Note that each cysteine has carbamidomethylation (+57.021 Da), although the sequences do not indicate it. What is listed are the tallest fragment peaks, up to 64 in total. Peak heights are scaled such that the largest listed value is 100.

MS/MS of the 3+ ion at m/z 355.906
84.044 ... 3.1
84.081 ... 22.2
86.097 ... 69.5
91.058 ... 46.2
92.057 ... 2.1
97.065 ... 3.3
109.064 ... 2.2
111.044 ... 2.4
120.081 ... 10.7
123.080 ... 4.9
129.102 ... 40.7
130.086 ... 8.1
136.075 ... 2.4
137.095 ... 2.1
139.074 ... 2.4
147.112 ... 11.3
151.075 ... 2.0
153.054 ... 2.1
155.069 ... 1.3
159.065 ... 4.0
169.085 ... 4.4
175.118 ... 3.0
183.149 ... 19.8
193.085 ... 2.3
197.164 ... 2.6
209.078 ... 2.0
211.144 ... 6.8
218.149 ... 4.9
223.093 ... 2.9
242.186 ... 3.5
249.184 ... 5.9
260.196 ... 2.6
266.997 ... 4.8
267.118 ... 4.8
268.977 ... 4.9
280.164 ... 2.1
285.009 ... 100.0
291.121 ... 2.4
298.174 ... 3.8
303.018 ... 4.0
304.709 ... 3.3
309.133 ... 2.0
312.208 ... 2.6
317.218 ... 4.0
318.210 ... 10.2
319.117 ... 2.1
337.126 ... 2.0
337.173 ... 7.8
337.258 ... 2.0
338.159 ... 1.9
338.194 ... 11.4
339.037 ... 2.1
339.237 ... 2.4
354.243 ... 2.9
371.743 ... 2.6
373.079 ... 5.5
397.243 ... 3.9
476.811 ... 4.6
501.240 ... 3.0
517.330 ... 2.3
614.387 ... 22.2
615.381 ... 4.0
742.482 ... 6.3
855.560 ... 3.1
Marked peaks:
147.112,y1 +K
218.149,y2 +A
317.218,y3 +V
517.330,y5 +SL
614.387,y6 +P
742.482,y7 +K
371.743,y7 2+
855.560,y8 +L
476.811,y9 2+ +P
318.210,y9 3+
211.144,b2 +LP
129.102,y1-H2O
130.086,y1-NH3
183.149,a2
280.164,PSL-H2O internal
298.174,PSL internal
339.237,PLK internal
397.243,PSLV internal
84.081,K-NH3 immonium
86.097,L/I immonium
Sequence: LPLKPSLVAK, probability 99%
Matched intensity: 46% | Backbone bonds with an ion: 8 of 9 | From protein: Phosphatidylinositol 4-phosphate 3-kinase C2 domain-containing subunit alpha (Pik3c2a, Q61194) | Position in protein: 1093-1102 | Observed mass: 1064.696 Da | Stretches of unproven order: S6-L7

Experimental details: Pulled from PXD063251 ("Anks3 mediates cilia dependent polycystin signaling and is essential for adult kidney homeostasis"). The sample was obtained from Mus musculus. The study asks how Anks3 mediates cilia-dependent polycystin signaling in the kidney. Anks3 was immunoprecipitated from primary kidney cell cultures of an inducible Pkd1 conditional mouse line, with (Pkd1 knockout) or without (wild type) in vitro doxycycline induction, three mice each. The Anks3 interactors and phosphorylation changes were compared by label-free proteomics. The sample: strain: Pkd1 flox/flox; Pax8rtTA; TetOCre; material: primary kidney cell culture; extract: anti-Anks3 immunoprecipitate, 75 kDa gel band. Proteolysis: trypsin. Data were collected on Q Exactive Plus.